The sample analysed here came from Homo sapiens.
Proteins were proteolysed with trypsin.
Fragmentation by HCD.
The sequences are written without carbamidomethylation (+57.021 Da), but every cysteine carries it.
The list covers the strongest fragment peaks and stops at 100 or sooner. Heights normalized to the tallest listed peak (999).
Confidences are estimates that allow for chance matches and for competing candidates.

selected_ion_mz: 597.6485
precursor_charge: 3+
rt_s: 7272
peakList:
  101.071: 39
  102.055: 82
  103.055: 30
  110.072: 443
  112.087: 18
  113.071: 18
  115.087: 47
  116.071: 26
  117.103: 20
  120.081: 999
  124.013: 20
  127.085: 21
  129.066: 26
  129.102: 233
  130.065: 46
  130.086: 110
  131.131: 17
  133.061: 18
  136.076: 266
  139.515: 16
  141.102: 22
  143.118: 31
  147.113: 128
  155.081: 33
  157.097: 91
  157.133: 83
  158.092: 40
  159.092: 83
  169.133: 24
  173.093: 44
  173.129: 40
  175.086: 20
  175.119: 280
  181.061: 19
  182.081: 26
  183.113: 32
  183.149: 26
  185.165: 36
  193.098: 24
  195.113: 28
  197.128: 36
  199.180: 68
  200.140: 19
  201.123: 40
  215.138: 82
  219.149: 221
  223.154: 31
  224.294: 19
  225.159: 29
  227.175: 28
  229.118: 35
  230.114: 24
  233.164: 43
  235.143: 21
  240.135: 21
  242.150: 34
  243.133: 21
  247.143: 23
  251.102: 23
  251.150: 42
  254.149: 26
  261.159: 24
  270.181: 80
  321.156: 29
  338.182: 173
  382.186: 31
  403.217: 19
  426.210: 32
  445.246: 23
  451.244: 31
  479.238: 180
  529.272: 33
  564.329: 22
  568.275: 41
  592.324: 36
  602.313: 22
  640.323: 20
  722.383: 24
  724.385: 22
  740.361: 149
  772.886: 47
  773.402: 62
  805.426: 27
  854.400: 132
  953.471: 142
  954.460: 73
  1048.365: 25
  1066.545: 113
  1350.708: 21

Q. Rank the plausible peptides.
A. VFPPFHLVNTATEYR
Posterior probability: 0.99

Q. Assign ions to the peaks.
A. 102.055 -> immonium E, 110.072 -> immonium H, 112.087 -> immonium R-NH3, 120.081 -> immonium F, 136.076 -> immonium Y, 155.081 -> internal TA-H2O, 158.092 -> y1-NH3, 173.093 -> internal TA, 175.119 -> y1, 195.113 -> internal PP, 219.149 -> a2, 223.154 -> internal HL-CO, 247.143 -> b2, 251.150 -> internal HL, 321.156 -> y2-NH3, 338.182 -> y2, 382.186 -> internal PFH, 479.238 -> internal PPFH, 568.275 -> y4, 592.324 -> internal PPFHL, 602.313 -> y10²⁺, 740.361 -> y6, 772.886 -> y13²⁺, 854.400 -> y7, 953.471 -> y8, 1066.545 -> y9

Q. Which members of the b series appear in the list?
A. b2.

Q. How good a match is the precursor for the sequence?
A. Referenced to the computed m/z of 597.6457, the error is +4.7 ppm.